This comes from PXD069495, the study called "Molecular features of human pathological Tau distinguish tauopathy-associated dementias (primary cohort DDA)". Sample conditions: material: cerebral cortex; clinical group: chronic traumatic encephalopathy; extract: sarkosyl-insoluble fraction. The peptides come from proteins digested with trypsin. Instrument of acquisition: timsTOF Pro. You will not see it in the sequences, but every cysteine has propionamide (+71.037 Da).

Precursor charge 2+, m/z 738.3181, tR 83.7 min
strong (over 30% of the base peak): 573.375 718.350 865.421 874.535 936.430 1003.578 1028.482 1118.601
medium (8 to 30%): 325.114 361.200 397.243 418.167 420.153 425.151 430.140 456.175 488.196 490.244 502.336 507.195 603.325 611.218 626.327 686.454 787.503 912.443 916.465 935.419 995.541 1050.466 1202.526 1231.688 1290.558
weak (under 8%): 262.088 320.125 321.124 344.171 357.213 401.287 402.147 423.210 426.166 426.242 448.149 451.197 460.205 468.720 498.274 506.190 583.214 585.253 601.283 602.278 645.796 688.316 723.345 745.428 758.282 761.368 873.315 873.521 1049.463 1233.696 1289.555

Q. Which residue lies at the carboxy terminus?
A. Arginine, written R.

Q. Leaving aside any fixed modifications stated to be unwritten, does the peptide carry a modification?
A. Yes, this peptide carries deamidation on N1.

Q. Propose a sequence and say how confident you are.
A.
1) N[Deamidated]ASCYFDIEWR (confidence 98%)

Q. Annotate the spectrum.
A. 361.200 -> y2; 490.244 -> y3; 603.325 -> y4; 718.350 -> y5; 865.421 -> y6; 1028.482 -> y7; 1202.526 -> y8; 1289.555 -> y9; 448.149 -> b4; 611.218 -> b5; 758.282 -> b6; 873.315 -> b7; 344.171 -> y2-NH3; 430.140 -> b4-H2O; 420.153 -> a4; 583.214 -> a5; 425.151 -> internal SCY; 426.166 -> internal YFD; 1290.558 -> y9+i